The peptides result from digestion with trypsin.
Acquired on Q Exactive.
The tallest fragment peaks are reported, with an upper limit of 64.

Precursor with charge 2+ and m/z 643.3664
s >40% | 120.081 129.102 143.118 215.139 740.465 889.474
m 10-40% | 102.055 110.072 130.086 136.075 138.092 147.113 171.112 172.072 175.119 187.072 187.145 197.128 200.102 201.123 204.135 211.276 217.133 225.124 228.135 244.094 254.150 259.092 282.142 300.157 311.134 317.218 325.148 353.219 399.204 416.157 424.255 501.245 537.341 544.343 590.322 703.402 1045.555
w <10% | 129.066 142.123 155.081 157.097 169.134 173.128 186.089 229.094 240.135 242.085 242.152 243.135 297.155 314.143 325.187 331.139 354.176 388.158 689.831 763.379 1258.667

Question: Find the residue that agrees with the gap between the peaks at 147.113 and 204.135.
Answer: Observed difference: 57.022. Matching residue: glycine (G). Residue mass: 57.021.

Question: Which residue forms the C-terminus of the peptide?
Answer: Lysine, i.e. K.

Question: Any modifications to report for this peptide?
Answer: Modifications to report: none.

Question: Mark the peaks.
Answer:
y(1) +K	147.113
y(2) +G	204.135
y(3) +I	317.218
y(6) +GAV	544.343
y(8) +PV	740.465
b(2) +GL	171.112
b(3) +G	228.135
b(5) +NG	399.204
y(1)-18	129.102
y(1)-17	130.086
b(4)-17	325.148
a(2)	143.118
internal GNG	229.094
internal PVG	254.150
internal PVGA	325.187
internal PVGAV	424.255
internal PVGAVI	537.341
imm. F	120.081

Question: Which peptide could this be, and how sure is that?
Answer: GLGNGFPVGAVIGK - firm

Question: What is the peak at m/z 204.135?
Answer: The peak at m/z 204.135 belongs to y(2), i.e. the last 2 residues (GK), charge 1+.

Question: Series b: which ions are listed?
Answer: b2, b3 and b5.